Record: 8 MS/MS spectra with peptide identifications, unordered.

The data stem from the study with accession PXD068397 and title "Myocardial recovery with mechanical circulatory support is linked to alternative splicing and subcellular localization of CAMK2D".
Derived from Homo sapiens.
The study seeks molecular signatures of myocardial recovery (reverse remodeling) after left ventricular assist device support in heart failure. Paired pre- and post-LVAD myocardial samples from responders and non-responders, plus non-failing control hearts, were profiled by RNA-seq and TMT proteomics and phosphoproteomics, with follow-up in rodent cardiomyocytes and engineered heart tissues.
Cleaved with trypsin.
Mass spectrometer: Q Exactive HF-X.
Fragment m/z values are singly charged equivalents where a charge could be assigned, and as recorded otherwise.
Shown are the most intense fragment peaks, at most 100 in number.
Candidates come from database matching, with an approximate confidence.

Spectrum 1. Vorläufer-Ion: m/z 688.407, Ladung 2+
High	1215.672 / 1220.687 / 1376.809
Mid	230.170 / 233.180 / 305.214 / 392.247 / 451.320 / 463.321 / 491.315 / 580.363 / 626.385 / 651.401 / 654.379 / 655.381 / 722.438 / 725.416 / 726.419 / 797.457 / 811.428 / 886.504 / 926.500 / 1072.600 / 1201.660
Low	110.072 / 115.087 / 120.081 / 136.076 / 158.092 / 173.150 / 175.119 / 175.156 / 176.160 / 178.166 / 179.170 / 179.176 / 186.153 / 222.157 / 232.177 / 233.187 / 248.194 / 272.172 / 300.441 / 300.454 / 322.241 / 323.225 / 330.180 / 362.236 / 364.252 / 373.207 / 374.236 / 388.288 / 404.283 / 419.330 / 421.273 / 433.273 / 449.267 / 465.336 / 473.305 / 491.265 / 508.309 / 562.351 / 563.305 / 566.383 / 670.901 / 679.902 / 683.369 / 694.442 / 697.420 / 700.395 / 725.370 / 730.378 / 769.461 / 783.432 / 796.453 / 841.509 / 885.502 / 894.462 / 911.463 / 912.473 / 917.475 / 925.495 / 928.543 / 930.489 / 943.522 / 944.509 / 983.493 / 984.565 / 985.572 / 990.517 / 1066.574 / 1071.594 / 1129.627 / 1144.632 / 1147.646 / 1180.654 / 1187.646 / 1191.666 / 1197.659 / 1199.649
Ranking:
- [+304.2071]-SVYAAEK[+304.2071] (firm, 99%)
Fragment ions: 451.320 y1; 580.363 y2; 651.401 y3; 722.438 y4; 885.502 y5; 984.565 y6; 392.247 b1; 491.315 b2; 654.379 b3; 725.416 b4; 796.453 b5; 925.495 b6; 562.351 y2-H2O; 473.305 b2-H2O; 364.252 a1; 463.321 a2; 626.385 a3; 697.420 a4; 136.076 imm Y; 305.214 cleaved tag

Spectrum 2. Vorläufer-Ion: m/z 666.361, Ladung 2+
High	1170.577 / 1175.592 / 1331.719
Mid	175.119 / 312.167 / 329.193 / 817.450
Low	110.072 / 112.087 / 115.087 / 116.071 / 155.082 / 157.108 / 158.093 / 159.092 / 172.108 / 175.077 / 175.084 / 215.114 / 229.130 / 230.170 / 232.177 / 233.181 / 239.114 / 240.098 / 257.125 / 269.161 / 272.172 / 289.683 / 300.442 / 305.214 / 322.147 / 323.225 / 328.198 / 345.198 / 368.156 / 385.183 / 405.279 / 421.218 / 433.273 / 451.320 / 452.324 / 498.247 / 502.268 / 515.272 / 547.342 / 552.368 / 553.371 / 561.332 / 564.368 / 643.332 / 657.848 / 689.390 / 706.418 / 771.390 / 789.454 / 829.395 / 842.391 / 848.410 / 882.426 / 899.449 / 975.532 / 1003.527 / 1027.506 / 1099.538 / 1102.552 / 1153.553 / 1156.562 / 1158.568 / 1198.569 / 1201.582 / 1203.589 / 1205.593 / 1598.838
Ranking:
- [+304.2071]-QQQQWPGR (firm, 99%)
Fragment ions: 175.119 y1; 329.193 y3; 515.272 y4; 643.332 y5; 771.390 y6; 899.449 y7; 433.273 b1; 561.332 b2; 689.390 b3; 817.450 b4; 1003.527 b5; 157.108 y1-H2O; 158.093 y1-NH3; 215.114 y2-NH3; 312.167 y3-NH3; 498.247 y4-NH3; 882.426 y7-NH3; 405.279 a1; 789.454 a4; 975.532 a5; 657.848 precursor-NH3++; 1331.719 precursor; 385.183 int. QQQ; 112.087 imm R-NH3; 159.092 imm W; 305.214 cleaved tag

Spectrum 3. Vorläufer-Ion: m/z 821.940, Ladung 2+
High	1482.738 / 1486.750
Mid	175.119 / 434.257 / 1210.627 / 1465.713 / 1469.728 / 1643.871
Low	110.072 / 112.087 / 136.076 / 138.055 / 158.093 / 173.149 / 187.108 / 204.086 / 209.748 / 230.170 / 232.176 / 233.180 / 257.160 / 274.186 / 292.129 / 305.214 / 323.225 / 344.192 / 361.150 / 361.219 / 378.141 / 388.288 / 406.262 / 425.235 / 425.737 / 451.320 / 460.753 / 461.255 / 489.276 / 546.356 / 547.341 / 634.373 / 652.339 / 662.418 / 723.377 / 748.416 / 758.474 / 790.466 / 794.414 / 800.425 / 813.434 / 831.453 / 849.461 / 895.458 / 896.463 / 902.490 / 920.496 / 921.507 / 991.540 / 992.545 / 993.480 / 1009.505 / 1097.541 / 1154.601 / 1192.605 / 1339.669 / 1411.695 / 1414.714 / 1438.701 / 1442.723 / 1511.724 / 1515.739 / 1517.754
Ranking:
- [+304.2071]-ELSNTAAYQSVR (firm, 99%)
Fragment ions: 175.119 y1; 274.186 y2; 361.219 y3; 489.276 y4; 652.339 y5; 723.377 y6; 794.414 y7; 895.458 y8; 1009.505 y9; 434.257 b1; 547.341 b2; 634.373 b3; 748.416 b4; 849.461 b5; 920.496 b6; 991.540 b7; 1154.601 b8; 158.093 y1-NH3; 257.160 y2-NH3; 344.192 y3-NH3; 1192.605 y11-NH3; 831.453 b5-H2O; 902.490 b6-H2O; 406.262 a1; 813.434 precursor-NH3++; 112.087 imm R-NH3; 136.076 imm Y; 305.214 cleaved tag

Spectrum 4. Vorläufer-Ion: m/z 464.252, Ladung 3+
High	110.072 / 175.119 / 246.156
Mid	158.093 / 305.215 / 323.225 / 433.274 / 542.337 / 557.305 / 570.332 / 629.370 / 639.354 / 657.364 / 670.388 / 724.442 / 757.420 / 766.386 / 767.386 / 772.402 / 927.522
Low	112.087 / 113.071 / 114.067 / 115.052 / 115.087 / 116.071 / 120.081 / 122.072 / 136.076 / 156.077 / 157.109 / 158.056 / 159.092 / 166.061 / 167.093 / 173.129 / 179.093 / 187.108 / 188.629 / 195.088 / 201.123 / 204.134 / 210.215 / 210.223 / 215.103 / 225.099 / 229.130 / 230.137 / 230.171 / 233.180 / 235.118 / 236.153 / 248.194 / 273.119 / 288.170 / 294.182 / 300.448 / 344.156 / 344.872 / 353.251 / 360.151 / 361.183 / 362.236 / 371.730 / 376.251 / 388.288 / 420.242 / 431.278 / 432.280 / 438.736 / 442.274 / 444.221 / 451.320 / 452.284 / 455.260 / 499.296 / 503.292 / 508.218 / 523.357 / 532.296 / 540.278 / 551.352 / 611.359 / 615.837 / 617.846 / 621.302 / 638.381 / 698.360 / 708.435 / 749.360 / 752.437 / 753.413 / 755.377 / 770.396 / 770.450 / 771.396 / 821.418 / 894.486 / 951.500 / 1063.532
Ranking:
- [+304.2071]-AGHSLLM[+15.9949]DAR (firm, 99%)
Fragment ions: 175.119 y1; 246.156 y2; 361.183 y3; 508.218 y4; 621.302 y5; 821.418 y7; 376.251 b1; 433.274 b2; 570.332 b3; 657.364 b4; 770.450 b5; 442.274 b6++; 157.109 y1-H2O; 158.093 y1-NH3; 229.130 y2-NH3; 344.156 y3-NH3; 444.221 y4-CH4SO; 557.305 y5-CH4SO; 670.388 y6-CH4SO; 757.420 y7-CH4SO; 894.486 y8-CH4SO; 951.500 y9-CH4SO; 639.354 b4-H2O; 752.437 b5-H2O; 542.337 a3; 629.370 a4; 167.093 int. GH-CO; 173.129 int. SL-CO; 195.088 int. GH; 201.123 int. SL; 225.099 int. HS; 110.072 imm H; 112.087 imm R-NH3; 305.215 cleaved tag

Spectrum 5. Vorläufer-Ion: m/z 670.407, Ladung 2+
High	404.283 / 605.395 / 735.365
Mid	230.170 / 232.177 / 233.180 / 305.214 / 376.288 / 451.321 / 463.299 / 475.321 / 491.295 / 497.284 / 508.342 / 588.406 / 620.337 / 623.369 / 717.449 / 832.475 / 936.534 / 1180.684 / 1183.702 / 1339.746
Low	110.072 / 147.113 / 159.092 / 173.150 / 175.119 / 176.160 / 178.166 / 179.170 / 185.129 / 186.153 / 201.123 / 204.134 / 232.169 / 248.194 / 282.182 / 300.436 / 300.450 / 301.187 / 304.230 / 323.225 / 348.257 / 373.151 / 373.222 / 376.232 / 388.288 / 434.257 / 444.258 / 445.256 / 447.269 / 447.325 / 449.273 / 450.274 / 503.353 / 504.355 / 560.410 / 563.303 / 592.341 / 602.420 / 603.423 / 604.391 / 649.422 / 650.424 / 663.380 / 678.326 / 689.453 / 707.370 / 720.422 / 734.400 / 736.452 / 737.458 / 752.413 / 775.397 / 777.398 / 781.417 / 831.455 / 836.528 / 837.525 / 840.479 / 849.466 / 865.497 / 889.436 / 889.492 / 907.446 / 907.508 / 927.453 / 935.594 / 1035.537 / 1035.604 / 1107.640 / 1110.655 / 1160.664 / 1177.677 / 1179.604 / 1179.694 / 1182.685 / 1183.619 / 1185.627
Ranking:
- [+304.2071]-VALEDGK[+304.2071] (firm, 98%)
Fragment ions: 451.321 y1; 508.342 y2; 623.369 y3; 752.413 y4; 865.497 y5; 936.534 y6; 404.283 b1; 475.321 b2; 588.406 b3; 717.449 b4; 832.475 b5; 889.492 b6; 734.400 y4-H2O; 376.288 a1; 447.325 a2; 560.410 a3; 689.453 a4; 305.214 cleaved tag

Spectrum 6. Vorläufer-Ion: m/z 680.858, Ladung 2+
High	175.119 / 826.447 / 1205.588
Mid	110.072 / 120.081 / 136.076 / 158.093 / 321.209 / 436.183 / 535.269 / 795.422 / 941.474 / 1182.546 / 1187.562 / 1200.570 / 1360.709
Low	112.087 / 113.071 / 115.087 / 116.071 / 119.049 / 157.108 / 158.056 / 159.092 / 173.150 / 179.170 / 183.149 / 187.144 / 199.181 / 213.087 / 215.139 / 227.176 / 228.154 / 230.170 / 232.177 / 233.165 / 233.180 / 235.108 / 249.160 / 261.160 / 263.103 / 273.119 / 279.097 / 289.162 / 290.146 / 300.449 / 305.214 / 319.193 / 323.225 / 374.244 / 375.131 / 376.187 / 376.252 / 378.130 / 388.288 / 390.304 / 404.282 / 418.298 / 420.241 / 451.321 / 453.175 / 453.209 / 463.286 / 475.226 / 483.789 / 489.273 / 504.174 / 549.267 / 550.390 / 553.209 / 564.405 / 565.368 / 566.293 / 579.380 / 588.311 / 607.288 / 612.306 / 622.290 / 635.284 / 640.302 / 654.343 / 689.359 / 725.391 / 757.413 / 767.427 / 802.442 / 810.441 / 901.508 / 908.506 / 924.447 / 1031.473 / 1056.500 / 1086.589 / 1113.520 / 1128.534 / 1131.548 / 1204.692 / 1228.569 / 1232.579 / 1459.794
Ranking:
- [+304.2071]-DDFLIYDR (firm, 99%)
Fragment ions: 175.119 y1; 290.146 y2; 453.209 y3; 566.293 y4; 826.447 y6; 941.474 y7; 420.241 b1; 535.269 b2; 795.422 b4; 908.506 b5; 157.108 y1-H2O; 158.093 y1-NH3; 273.119 y2-NH3; 436.183 y3-NH3; 549.267 y4-NH3; 924.447 y7-NH3; 654.343 a3; 767.427 a4; 1360.709 precursor; 199.181 int. LI-CO; 227.176 int. LI; 233.165 int. FL-CO; 235.108 int. DF-CO; 261.160 int. FL; 263.103 int. DF; 279.097 int. YD; 374.244 int. FLI; 376.187 int. DFL; 489.273 int. DFLI; 112.087 imm R-NH3; 120.081 imm F; 136.076 imm Y; 305.214 cleaved tag

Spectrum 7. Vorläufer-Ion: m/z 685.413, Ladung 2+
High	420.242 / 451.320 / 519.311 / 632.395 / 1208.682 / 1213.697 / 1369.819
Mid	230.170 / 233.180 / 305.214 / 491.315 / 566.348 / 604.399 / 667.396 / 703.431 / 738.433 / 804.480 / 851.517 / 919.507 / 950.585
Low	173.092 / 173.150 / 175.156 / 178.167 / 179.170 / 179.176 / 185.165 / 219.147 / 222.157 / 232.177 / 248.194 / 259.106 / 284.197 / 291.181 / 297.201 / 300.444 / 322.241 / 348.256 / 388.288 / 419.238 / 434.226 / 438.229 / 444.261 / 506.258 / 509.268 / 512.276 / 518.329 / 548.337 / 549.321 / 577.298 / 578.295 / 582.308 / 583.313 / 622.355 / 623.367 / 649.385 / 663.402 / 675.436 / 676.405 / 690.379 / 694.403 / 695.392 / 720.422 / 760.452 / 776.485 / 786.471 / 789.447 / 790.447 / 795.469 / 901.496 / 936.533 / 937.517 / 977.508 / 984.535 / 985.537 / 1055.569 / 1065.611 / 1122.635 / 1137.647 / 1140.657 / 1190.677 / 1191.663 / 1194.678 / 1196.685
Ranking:
- [+304.2071]-DVIATDK[+304.2071] (firm, 99%)
Fragment ions: 451.320 y1; 566.348 y2; 667.396 y3; 738.433 y4; 851.517 y5; 950.585 y6; 420.242 b1; 519.311 b2; 632.395 b3; 703.431 b4; 804.480 b5; 919.507 b6; 548.337 y2-H2O; 549.321 y2-NH3; 649.385 y3-H2O; 720.422 y4-H2O; 786.471 b5-H2O; 901.496 b6-H2O; 491.315 a2; 604.399 a3; 675.436 a4; 776.485 a5; 676.405 precursor-H2O++; 1369.819 precursor; 173.092 int. AT; 284.197 int. VIA; 305.214 cleaved tag

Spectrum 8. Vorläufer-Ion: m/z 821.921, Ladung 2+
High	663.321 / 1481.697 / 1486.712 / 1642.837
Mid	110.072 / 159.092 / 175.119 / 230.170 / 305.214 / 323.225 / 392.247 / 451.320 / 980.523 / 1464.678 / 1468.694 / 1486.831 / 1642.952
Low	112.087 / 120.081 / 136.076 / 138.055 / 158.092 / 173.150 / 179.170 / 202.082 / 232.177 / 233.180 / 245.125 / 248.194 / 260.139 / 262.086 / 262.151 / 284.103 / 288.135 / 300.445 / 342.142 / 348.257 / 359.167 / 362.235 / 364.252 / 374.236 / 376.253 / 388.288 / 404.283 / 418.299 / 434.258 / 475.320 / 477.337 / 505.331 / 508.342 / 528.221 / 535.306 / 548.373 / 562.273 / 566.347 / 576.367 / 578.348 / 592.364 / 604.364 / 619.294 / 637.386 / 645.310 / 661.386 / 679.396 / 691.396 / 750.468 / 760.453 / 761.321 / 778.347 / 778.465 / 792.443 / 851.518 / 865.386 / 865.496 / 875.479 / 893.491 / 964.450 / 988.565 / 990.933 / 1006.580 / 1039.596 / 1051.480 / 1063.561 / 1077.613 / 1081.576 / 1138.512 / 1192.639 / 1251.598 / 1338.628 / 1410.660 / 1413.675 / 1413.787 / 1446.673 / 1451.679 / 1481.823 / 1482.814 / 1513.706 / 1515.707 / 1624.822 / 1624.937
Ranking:
- [+304.2071]-SLSSVSDTWNSR (firm, 99%)
Fragment ions: 175.119 y1; 262.151 y2; 562.273 y4; 663.321 y5; 778.347 y6; 865.386 y7; 964.450 y8; 1051.480 y9; 1138.512 y10; 1251.598 y11; 392.247 b1; 505.331 b2; 592.364 b3; 679.396 b4; 778.465 b5; 865.496 b6; 980.523 b7; 1081.576 b8; 158.092 y1-NH3; 245.125 y2-NH3; 359.167 y3-NH3; 645.310 y5-H2O; 761.321 y6-NH3; 661.386 b4-H2O; 760.453 b5-H2O; 1063.561 b8-H2O; 364.252 a1; 477.337 a2; 750.468 a5; 1642.837 precursor; 112.087 imm R-NH3; 159.092 imm W; 305.214 cleaved tag